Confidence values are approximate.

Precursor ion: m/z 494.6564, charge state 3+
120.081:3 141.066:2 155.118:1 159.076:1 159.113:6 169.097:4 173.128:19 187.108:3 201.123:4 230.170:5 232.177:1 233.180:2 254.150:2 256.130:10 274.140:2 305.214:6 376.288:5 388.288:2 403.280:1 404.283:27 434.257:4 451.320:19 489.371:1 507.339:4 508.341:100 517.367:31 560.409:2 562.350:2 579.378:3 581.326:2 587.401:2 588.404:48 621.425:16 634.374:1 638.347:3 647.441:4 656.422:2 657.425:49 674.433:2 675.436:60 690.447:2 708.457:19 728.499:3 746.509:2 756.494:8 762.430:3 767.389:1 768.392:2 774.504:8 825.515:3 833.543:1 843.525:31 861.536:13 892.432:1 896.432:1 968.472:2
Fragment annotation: 451.320 y1 | 508.341 y2 | 621.425 y3 | 708.457 y4 | 404.283 b1 | 517.367 b2 | 588.404 b3 | 675.436 b4 | 774.504 b5 | 861.536 b6 | 690.447 y4-H2O | 657.425 b4-H2O | 756.494 b5-H2O | 843.525 b6-H2O | 376.288 a1 | 489.371 a2 | 560.409 a3 | 647.441 a4 | 746.509 a5 | 833.543 a6 | 141.066 internal-AS-H2O | 159.076 internal-AS | 159.113 internal-SV-CO | 169.097 internal-SV-H2O | 173.128 internal-SL-CO | 187.108 internal-SV | 201.123 internal-SL | 256.130 internal-SVS-H2O | 274.140 internal-SVS | 305.214 intact tag
Peptide call: (tmtpro)-VLASVSLGK(tmtpro)
Match probability: 99%
Mods: a TMTpro tag on the N-terminus and a TMTpro tag on K9
Formula: C55[13C]14H122N12[15N]4O18
Backbone bonds with an ion: 8 of 8
Residues whose order the peaks leave open: none

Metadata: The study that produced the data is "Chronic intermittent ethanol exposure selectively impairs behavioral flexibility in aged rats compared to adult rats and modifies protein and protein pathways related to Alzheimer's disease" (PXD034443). Sample organism: Rattus norvegicus. Sample details: material: hippocampus; time: young adult (8 weeks old at start); tmt mix: ethanol gavage and water gavage rats; fraction: 22. Digestion was done with trypsin. The instrument in this experiment was Q Exactive HF.